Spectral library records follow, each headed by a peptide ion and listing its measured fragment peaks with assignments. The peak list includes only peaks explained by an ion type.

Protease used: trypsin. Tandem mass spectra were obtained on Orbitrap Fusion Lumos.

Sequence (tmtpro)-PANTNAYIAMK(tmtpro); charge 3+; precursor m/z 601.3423
- 136.075 | 51 [imm(Y)]
- 216.097 | 10 [NT internal]
- 235.106 | 5 [AY internal]
- 305.213 | 21 [cleaved tag]
- 451.320 | 89 [y1]
- 473.304 | 29 [b2]
- 582.359 | 62 [y2]
- 587.348 | 43 [b3]
- 653.398 | 100 [y3]
- 670.382 | 7 [b4-H2O]
- 688.393 | 24 [b4]
- 766.479 | 34 [y4]
- 802.436 | 31 [b5]
- 845.481 | 7 [a6]
- 855.457 | 10 [b6-H2O]
- 873.473 | 97 [b6]
- 1008.545 | 10 [a7]
- 1019.509 | 6 [b7-NH3]
- 1036.539 | 32 [b7]
Probability: 0.99

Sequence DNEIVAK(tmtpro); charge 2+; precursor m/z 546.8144
- 202.082 | 5 [a2]
- 212.066 | 7 [b2-H2O]
- 213.051 | 11 [b2-NH3]
- 230.077 | 66 [b2]
- 243.133 | 5 [EI internal]
- 244.093 | 5 [NE internal]
- 305.214 | 7 [cleaved tag]
- 331.125 | 9 [a3]
- 341.109 | 8 [b3-H2O]
- 342.093 | 28 [b3-NH3]
- 359.119 | 96 [b3]
- 444.208 | 4 [a4]
- 451.320 | 84 [y1]
- 454.192 | 2 [b4-H2O]
- 455.176 | 6 [b4-NH3]
- 472.203 | 10 [b4]
- 504.346 | 1 [y2-H2O]
- 522.357 | 96 [y2]
- 554.248 | 1 [b5-NH3]
- 603.416 | 1 [y3-H2O]
- 621.425 | 100 [y3]
- 734.509 | 16 [y4]
- 863.549 | 2 [y5]
Probability: 0.99